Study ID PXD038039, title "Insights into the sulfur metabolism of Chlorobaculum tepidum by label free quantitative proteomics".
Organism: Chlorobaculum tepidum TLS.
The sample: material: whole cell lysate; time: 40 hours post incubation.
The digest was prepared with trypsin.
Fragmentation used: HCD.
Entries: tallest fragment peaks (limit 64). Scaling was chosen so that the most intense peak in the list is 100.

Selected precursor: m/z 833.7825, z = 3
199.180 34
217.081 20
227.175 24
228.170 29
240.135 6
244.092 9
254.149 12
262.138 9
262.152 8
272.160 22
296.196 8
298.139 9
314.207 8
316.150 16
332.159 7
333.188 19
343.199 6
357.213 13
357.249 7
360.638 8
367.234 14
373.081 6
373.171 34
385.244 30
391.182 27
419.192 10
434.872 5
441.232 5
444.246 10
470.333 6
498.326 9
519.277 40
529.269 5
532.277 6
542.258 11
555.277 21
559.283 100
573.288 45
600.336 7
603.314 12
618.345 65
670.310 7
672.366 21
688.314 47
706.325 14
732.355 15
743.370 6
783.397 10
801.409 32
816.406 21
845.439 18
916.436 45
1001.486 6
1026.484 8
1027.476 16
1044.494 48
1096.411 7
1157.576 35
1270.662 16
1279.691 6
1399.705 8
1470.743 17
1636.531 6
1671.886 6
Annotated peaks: [(262.152, "y2 +SR"), (333.188, "y3 +A"), (559.283, "y5 +PE"), (672.366, "y6 +L"), (801.409, "y7 +E"), (916.436, "y8 +D"), (1044.494, "y9 +Q"), (1157.576, "y10 +L"), (1270.662, "y11 +L"), (1399.705, "y12 +E"), (1470.743, "y13 +A"), (227.175, "b2 +II"), (314.207, "b3 +S"), (385.244, "b4 +A"), (498.326, "b5 +L"), (542.258, "y5-NH3"), (783.397, "y7-H2O"), (1026.484, "y9-H2O"), (1027.476, "y9-NH3"), (296.196, "b3-H2O"), (367.234, "b4-H2O"), (199.180, "a2"), (357.249, "a4"), (470.333, "a5"), (244.092, "int QD"), (254.149, "int ISA-H2O"), (272.160, "int ISA"), (298.139, "int PEA"), (332.159, "int PAY"), (419.192, "int PAYS"), (532.277, "int PAYSL"), (603.314, "int PAYSLA")]
Likeliest peptide: IISALPAYSLAELLQDELPEASR
P(correct): 99%
Elemental formula: C112H183N27O37 | Mass error: -0.5 ppm | Matched intensity: 54% | Cleavages seen: 15 of 22 | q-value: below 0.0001 | Source protein: Amine oxidase domain-containing protein (CT1357, Q8KCQ6) | Protein positions: 256-278 | Organism: Chlorobaculum tepidum | Stretches of unproven order: P6-L10, P19-E20, S22-R23